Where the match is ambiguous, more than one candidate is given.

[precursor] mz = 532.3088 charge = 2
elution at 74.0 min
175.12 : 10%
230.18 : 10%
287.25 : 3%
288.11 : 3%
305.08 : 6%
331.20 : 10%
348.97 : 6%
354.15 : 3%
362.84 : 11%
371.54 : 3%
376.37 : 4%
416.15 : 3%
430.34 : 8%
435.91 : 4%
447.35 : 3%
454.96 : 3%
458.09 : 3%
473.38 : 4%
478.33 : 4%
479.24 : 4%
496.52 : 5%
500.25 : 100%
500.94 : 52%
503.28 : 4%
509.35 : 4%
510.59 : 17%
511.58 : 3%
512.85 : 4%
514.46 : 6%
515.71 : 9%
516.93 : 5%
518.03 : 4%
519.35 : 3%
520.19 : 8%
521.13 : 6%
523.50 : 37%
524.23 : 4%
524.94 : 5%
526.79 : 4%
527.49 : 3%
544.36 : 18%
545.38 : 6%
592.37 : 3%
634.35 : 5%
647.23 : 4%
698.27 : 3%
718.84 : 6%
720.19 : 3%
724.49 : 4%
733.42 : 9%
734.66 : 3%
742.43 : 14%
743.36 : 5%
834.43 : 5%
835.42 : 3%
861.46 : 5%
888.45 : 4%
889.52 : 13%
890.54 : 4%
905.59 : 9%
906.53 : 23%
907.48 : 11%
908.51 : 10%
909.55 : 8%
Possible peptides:
#1 (+229.16)-TVNPTFR - firm
Error: +0.5 ppm
Share of listed intensity explained: 26%
Backbone bonds with an ion: 5 of 6
From protein: Ubiquitin carboxyl-terminal hydrolase 33 (USP33, Q8TEY7)
Species: Homo sapiens
Precursor neutral mass: 1062.603 Da
Stretches of unproven order: P4-T5
Identified fragments: [(175.12, "y(1)+"), (634.35, "y(5)+"), (733.42, "y(6)+"), (331.20, "b(1)+"), (430.34, "b(2)+"), (544.36, "b(3)+"), (742.43, "b(5)+"), (889.52, "b(6)+"), (503.28, "y(4)-NH3+"), (724.49, "b(5)-H2O+"), (523.50, "p-H2O++"), (545.38, "b(3)+ M+1"), (743.36, "b(5)+ M+1"), (890.54, "b(6)+ M+1")]

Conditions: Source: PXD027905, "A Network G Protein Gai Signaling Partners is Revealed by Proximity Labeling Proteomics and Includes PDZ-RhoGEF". The analysed material came from Homo sapiens. Proteins were subjected to digestion with trypsin. Instrument: Orbitrap Fusion; fragmentation: CID. Fragment m/z values are accurate only to about 0.5.